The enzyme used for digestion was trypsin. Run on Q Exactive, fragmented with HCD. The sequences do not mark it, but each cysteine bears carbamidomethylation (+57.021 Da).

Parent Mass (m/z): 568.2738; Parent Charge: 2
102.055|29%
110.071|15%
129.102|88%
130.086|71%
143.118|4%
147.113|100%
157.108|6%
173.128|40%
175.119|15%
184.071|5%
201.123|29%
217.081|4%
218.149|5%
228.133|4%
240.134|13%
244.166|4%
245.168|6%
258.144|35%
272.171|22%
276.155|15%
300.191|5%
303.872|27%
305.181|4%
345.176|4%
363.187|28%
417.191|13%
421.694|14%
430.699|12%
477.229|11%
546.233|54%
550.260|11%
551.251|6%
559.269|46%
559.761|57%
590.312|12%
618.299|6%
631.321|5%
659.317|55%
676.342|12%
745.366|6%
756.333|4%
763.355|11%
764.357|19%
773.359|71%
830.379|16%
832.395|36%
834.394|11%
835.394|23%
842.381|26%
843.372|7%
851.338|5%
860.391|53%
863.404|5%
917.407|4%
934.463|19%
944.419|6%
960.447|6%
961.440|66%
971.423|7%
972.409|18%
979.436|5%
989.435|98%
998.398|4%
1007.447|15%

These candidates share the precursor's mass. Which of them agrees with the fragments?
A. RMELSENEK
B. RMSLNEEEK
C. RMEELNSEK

Choose C, RMEELNSEK. In terms of matched b and y ions, the counts are 7 for A, 6 for B and 13 for C.

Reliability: 0.99
Peaks accounted for:
147.113 → y1
276.155 → y2
363.187 → y3
477.229 → y4
590.312 → y5
979.436 → y8
417.191 → b3
546.233 → b4
659.317 → b5
773.359 → b6
860.391 → b7
430.699 → b7++
989.435 → b8
129.102 → y1-H2O
130.086 → y1-NH3
258.144 → y2-H2O
345.176 → y3-H2O
756.333 → b6-NH3
842.381 → b7-H2O
843.372 → b7-NH3
421.694 → b7-H2O++
971.423 → b8-H2O
972.409 → b8-NH3
631.321 → a5
745.366 → a6
832.395 → a7
961.440 → a8
559.269 → prec-H2O++
559.761 → prec-NH3++
217.081 → internal SE
228.133 → internal LN
102.055 → imm(E)